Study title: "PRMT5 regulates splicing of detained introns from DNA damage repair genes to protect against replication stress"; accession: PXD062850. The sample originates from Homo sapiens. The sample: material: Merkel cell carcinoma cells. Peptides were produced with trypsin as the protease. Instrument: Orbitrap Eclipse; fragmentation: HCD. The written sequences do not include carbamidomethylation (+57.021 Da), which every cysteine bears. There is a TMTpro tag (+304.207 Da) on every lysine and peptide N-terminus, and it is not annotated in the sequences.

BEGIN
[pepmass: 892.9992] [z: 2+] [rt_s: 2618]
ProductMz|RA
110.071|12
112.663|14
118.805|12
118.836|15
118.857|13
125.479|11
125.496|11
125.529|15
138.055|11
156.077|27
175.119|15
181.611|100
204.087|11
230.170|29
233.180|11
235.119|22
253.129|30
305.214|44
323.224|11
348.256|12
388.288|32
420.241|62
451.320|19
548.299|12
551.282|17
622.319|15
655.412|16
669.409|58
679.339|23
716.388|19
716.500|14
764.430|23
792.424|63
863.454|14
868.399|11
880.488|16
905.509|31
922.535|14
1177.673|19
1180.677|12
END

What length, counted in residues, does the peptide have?
The peptide is 11 residues long.

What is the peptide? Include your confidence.
  DMAGLLKPTAC (99%)

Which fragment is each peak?
mz,ion
880.488,y5
420.241,b1
551.282,b2
622.319,b3
679.339,b4
792.424,b5
905.509,b6
669.409,b7(2+)
863.454,y5-NH3
764.430,a5
716.500,int(GLLK)
305.214,intact tag

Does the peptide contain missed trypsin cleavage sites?
There are none.

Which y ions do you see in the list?
y5.

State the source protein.
Pyruvate carboxylase, mitochondrial (PC, P11498), residues 742 to 752.

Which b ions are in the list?
b1, b2, b3, b4, b5, b6 and b7.